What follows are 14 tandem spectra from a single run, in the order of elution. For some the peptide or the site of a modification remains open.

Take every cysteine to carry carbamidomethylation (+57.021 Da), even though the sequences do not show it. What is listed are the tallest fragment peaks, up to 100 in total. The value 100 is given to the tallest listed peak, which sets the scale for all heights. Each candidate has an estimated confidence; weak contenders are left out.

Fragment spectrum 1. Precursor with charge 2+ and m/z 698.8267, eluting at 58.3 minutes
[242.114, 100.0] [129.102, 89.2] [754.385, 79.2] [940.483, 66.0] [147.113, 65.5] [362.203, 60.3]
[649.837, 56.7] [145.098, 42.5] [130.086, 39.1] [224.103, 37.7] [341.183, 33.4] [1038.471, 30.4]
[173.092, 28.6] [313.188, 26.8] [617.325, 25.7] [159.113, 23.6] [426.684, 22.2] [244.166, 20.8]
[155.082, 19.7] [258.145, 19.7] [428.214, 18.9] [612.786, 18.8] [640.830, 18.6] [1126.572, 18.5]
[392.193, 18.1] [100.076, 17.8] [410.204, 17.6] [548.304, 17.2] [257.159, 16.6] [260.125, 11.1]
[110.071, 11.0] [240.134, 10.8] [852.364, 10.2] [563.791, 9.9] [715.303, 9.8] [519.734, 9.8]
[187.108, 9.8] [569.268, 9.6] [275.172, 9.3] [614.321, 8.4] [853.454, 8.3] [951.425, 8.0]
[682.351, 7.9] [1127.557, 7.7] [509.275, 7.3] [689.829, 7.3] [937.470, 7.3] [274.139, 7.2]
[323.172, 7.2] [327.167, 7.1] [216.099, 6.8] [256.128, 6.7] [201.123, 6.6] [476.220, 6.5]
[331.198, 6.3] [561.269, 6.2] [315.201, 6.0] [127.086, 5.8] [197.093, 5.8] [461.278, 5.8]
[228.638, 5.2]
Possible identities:
- ATSVSVHS[+79.9663]SVSQK - 0.95
Formula: C54H94N17O24P
Intensity explained: 80%
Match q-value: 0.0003
Annotated peaks: [(110.071, "immonium H"), (129.102, "y1-18"), (130.086, "y1-17"), (145.098, "a2"), (147.113, "y1"), (155.082, "b2-18"), (159.113, "int SV-28"), (173.092, "b2"), (187.108, "int SV"), (216.099, "int SQ"), (242.114, "b3-18"), (256.128, "int SVS-18"), (257.159, "y2-18"), (258.145, "y2-17"), (260.125, "b3"), (274.139, "int SVS"), (275.172, "y2"), (341.183, "b4-18"), (362.203, "y3"), (426.684, "y7^2+"), (428.214, "b5-18"), (461.278, "y4"), (476.220, "y8^2+"), (519.734, "y9^2+"), (548.304, "y5"), (563.791, "y11-98^2+"), (569.268, "y10^2+"), (612.786, "y11^2+"), (614.321, "y12-98^2+"), (617.325, "y6-98"), (649.837, "p-98^2+"), (682.351, "b7"), (689.829, "p-18^2+"), (715.303, "y6"), (754.385, "y7-98"), (852.364, "y7"), (853.454, "y8-98"), (937.470, "b10-98"), (940.483, "y9-98"), (951.425, "y8"), (1038.471, "y9")]

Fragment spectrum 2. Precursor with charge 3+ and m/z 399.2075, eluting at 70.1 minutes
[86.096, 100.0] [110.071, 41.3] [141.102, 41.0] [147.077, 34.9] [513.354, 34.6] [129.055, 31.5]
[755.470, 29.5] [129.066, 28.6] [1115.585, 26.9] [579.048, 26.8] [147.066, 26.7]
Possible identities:
- S[+79.9663]SSVEIIRPK - 0.25
- SS[+79.9663]SVEIIRPK - 0.20
- SSS[+79.9663]VEIIRPK - 0.15
The fragments leave the site open.
Annotated peaks for the leading candidate: [(86.096, "immonium L/I"), (513.354, "y4"), (755.470, "y6")]

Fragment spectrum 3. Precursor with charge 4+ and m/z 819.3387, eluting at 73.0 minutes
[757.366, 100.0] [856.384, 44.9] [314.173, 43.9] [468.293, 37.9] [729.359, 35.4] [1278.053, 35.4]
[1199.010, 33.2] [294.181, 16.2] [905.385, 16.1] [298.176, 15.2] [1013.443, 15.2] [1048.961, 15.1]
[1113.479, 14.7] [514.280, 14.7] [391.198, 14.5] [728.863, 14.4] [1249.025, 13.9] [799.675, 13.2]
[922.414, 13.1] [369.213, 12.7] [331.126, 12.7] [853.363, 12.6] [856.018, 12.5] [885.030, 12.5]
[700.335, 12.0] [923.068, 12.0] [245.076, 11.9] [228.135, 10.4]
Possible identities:
- LAEPIS[+79.9663]AGDEADSES[+79.9663]EGGGGEEHHERPPVR - 0.50
- LAEPISAGDEADS[+79.9663]ES[+79.9663]EGGGGEEHHERPPVR - 0.30
- LAEPIS[+79.9663]AGDEADS[+79.9663]ESEGGGGEEHHERPPVR - 0.05
The fragments leave the site open.
Annotated peaks for the leading candidate: [(245.076, "int DE"), (294.181, "int PPV"), (314.173, "b3"), (468.293, "y4"), (514.280, "y8^2+"), (700.335, "y12^2+"), (728.863, "y13^2+"), (757.366, "y14^2+"), (856.384, "y16-98^2+"), (905.385, "y16^2+"), (1013.443, "y18^2+")]

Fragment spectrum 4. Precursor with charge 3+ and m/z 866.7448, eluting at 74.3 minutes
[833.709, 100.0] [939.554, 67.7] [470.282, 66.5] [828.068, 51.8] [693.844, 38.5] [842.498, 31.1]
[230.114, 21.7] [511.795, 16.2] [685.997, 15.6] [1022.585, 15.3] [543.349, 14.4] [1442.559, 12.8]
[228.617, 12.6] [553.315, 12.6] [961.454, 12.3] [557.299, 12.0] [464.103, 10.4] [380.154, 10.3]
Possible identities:
- TQQSDKDASVSETTT[+79.9663]PPTTPVTVK - 0.40
- TQQSDKDAS[+79.9663]VSETTTPPTTPVTVK - 0.05
- TQQS[+79.9663]DKDASVSETTTPPTTPVTVK - 0.05
The fragments leave the site open.
Annotated peaks for the leading candidate: [(230.114, "b2"), (470.282, "y9^2+"), (511.795, "y10-98^2+"), (543.349, "y5"), (842.498, "y8"), (939.554, "y9"), (1022.585, "y10-98")]

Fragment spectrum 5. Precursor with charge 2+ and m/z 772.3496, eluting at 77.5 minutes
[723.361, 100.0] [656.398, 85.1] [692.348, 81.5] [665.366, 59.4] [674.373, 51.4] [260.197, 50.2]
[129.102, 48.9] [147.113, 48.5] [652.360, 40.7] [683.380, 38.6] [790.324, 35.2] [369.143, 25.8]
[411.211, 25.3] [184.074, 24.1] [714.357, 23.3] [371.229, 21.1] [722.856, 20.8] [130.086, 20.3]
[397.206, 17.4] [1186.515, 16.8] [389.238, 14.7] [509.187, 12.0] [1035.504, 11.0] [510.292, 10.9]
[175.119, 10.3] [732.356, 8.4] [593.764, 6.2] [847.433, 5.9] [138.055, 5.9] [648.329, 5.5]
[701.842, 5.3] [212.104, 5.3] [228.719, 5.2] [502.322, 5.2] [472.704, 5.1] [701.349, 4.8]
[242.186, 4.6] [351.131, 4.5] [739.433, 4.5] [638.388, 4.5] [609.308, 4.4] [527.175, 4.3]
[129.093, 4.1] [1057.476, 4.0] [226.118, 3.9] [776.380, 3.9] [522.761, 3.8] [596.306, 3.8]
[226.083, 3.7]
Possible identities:
- ANS[+79.9663]RPTT[+79.9663]PGLEIK - 0.99
Formula: C59H104N18O26P2
Intensity explained: 55%
Annotated peaks: [(129.102, "y1-18"), (130.086, "y1-17"), (147.113, "y1"), (242.186, "y2-18"), (260.197, "y2"), (371.229, "y3-18"), (389.238, "y3"), (397.206, "int PGLE"), (411.211, "b4-98"), (472.704, "b9-98^2+"), (502.322, "y4"), (509.187, "b4"), (510.292, "int PGLEI"), (593.764, "b11-98^2+"), (596.306, "y10^2+"), (609.308, "b6-98"), (638.388, "y6-18"), (656.398, "y6"), (723.361, "p-98^2+"), (739.433, "y7-98"), (790.324, "b7-98"), (1035.504, "y9"), (1057.476, "b10-98"), (1186.515, "b11-98")]

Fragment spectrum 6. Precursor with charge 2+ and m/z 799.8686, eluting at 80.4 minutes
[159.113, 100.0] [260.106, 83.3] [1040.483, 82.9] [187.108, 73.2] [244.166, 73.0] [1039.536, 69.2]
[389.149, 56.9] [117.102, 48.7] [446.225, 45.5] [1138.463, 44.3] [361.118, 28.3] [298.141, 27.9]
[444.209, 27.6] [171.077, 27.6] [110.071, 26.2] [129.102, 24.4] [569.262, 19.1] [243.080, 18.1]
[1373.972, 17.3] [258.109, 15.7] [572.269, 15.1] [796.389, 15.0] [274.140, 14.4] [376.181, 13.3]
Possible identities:
- SVSTSPSSVT[+79.9663]DNIPK - 0.35
- SVSTSPSS[+79.9663]VTDNIPK - 0.35
- SVSTSPS[+79.9663]SVTDNIPK - 0.20
The fragments leave the site open.
Annotated peaks for the leading candidate: [(129.102, "y1-18"), (159.113, "a2"), (187.108, "b2"), (244.166, "y2"), (274.140, "b3"), (444.209, "b5-18"), (569.262, "y10^2+"), (1039.536, "y10-98")]

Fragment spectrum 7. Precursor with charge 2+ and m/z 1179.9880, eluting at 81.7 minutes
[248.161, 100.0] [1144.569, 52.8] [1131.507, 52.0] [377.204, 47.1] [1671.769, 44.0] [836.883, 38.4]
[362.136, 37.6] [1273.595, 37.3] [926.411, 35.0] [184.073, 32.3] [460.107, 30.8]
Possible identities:
- EVYES[+79.9663]PEGDEPEQHYIETK - 0.75
- EVY[+79.9663]ESPEGDEPEQHYIETK - 0.15
The fragments leave the site open.
Annotated peaks for the leading candidate: [(248.161, "y2"), (377.204, "y3"), (1144.569, "y9"), (1273.595, "y10"), (1671.769, "y14")]

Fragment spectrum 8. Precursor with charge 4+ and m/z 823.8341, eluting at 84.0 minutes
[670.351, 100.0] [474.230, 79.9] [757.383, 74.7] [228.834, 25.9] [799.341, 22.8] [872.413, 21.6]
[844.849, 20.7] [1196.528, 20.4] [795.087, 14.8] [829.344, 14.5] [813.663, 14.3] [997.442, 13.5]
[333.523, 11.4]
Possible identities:
- SSVSHEDSPAAQYFHDNES[+79.9663]DHDSPVPSDR - 0.85
Formula: C133H191N40O57P
Intensity explained: 85%
Annotated peaks: [(474.230, "y4"), (670.351, "y6"), (757.383, "y7"), (799.341, "p-98^4+"), (829.344, "b8"), (844.849, "y15-98^2+"), (872.413, "y8"), (997.442, "b10"), (1196.528, "b12")]

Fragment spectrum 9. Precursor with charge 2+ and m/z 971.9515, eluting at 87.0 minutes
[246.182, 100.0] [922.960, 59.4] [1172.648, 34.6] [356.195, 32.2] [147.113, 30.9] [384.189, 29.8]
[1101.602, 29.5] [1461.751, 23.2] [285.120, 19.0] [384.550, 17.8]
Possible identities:
- TGGS[+79.9663]VSSDAPSSKDILDVK - 0.70
- T[+79.9663]GGSVSSDAPSSKDILDVK - 0.15
The fragments leave the site open.
Annotated peaks for the leading candidate: [(147.113, "y1"), (246.182, "y2"), (285.120, "b4-98"), (384.189, "b5-98"), (922.960, "p-98^2+"), (1101.602, "y10"), (1172.648, "y11"), (1461.751, "y14")]

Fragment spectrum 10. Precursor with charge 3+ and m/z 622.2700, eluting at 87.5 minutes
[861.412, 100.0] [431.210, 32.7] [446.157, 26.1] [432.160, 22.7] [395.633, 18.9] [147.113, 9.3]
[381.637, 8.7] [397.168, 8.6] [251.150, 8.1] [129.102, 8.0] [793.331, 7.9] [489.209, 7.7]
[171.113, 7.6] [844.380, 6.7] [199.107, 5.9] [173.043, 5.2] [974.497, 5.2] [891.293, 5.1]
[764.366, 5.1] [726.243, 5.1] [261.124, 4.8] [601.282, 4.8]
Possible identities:
- TPCS[+79.9663]DIHIPYNNPEK - 0.45
- T[+79.9663]PCSDIHIPYNNPEK - 0.45
The fragments leave the site open.
Annotated peaks for the leading candidate: [(129.102, "y1-18"), (147.113, "y1"), (171.113, "a2"), (199.107, "b2"), (251.150, "int IH"), (261.124, "int PY"), (397.168, "b7-98^2+"), (431.210, "y7^2+"), (446.157, "b7^2+"), (489.209, "int PYNN"), (764.366, "y6"), (793.331, "b7-98"), (844.380, "y7-17"), (861.412, "y7"), (974.497, "y8")]

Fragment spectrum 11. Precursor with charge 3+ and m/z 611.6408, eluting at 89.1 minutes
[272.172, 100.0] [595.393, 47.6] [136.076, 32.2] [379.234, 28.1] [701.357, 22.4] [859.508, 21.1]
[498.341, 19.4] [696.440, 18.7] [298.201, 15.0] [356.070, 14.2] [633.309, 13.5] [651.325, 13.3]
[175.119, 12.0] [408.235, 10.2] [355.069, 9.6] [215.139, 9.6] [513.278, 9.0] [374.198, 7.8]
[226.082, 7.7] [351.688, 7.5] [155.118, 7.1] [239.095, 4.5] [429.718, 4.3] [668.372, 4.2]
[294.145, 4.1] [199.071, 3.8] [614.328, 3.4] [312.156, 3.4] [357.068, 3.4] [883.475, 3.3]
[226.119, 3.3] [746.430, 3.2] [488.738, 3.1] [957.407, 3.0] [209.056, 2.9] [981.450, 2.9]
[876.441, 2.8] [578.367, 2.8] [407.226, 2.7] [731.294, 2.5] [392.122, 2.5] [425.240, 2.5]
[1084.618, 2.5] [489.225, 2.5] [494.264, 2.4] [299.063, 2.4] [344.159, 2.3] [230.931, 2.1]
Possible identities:
- ENPRAT[+79.9663]PQYTPPLIR - 0.99
Formula: C78H126N23O26P
Intensity explained: 40%
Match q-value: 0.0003
Annotated peaks: [(136.076, "immonium Y"), (175.119, "y1"), (226.082, "b2-18"), (226.119, "int PQ"), (298.201, "y5^2+"), (498.341, "y4"), (578.367, "y5-17"), (595.393, "y5"), (651.325, "b6-98"), (696.440, "y6"), (731.294, "b6-18"), (746.430, "y13-98^2+"), (859.508, "y7"), (876.441, "b8-98"), (1084.618, "y9")]

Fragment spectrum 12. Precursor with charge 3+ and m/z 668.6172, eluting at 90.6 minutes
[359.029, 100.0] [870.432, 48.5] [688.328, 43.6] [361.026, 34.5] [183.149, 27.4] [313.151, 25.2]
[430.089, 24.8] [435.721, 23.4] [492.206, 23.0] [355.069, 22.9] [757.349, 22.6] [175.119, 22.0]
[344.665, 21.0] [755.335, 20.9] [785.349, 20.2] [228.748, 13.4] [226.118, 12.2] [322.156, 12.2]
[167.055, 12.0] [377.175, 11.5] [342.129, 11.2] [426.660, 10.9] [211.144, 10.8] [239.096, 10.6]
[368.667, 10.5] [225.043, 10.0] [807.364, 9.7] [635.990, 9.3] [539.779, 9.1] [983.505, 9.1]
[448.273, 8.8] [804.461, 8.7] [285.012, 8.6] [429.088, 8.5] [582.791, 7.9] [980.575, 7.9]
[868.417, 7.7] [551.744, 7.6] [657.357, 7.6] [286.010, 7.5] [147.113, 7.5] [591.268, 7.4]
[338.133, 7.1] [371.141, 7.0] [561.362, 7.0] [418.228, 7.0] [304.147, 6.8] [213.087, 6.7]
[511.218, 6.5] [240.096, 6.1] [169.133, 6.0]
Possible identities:
- QETST[+79.9663]PQAILS[+79.9663]PVDSDR - 0.70
- QETS[+79.9663]TPQAILS[+79.9663]PVDSDR - 0.25
The fragments leave the site open.
Annotated peaks for the leading candidate: [(175.119, "y1"), (240.096, "b2-18"), (342.129, "b3-17"), (344.665, "y6^2+"), (377.175, "y3"), (435.721, "y8-98^2+"), (492.206, "y4"), (591.268, "y5"), (688.328, "y6"), (757.349, "y7-98"), (870.432, "y8-98"), (983.505, "y9-98")]

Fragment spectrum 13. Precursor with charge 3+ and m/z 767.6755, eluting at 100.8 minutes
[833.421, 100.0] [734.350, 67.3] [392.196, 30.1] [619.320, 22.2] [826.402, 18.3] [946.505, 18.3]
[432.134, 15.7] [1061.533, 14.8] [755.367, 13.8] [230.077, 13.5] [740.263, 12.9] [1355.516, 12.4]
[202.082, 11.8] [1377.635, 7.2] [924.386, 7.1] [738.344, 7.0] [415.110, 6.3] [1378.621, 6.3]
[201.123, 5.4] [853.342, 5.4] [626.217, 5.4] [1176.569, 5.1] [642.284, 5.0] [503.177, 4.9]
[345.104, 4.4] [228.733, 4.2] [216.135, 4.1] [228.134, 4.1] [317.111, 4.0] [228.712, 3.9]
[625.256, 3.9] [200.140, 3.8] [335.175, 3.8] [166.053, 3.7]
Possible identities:
- SKS[+79.9663]DQNLASNDDIVDNLGGMK - 0.98
Formula: C89H150N27O40PS
Intensity explained: 90%
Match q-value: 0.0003
Annotated peaks: [(200.140, "int NL-28"), (202.082, "int SN"), (216.135, "b2"), (228.134, "int NL"), (230.077, "int ND"), (317.111, "int SND"), (335.175, "y3"), (345.104, "int NDD"), (392.196, "y4"), (432.134, "int SNDD"), (619.320, "y6"), (626.217, "b5"), (642.284, "b6-98"), (734.350, "y7"), (740.263, "b6"), (755.367, "b7-98"), (826.402, "b8-98"), (833.421, "y8"), (853.342, "b7"), (924.386, "b8"), (946.505, "y9"), (1061.533, "y10"), (1176.569, "y11"), (1355.516, "b12"), (1377.635, "y13")]

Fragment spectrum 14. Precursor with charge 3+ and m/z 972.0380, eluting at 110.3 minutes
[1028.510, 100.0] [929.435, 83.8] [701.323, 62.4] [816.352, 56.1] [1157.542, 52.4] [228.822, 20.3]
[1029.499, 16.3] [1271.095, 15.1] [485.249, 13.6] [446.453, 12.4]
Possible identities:
- IS[+79.9663]S[+79.9663]PAHSDEEDENDAEVIDSEFYR - 0.40
- ISS[+79.9663]PAHS[+79.9663]DEEDENDAEVIDSEFYR - 0.35
- IS[+79.9663]SPAHS[+79.9663]DEEDENDAEVIDSEFYR - 0.10
The fragments leave the site open.
Annotated peaks for the leading candidate: [(485.249, "y3"), (701.323, "y5"), (816.352, "y6"), (929.435, "y7"), (1028.510, "y8"), (1157.542, "y9")]

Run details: The sample derives from Caenorhabditis elegans. Conditions of this sample: material: whole animals, neuronal proteins labelled by TurboID; genotype: pan-neuronal pkc-1(A160E) gain of function; pan-neuronal TurboID; time: young adult; extract: streptavidin-enriched proteins, phosphopeptides. Digestion of the proteins employed trypsin. Run on Q Exactive HF, fragmented with HCD.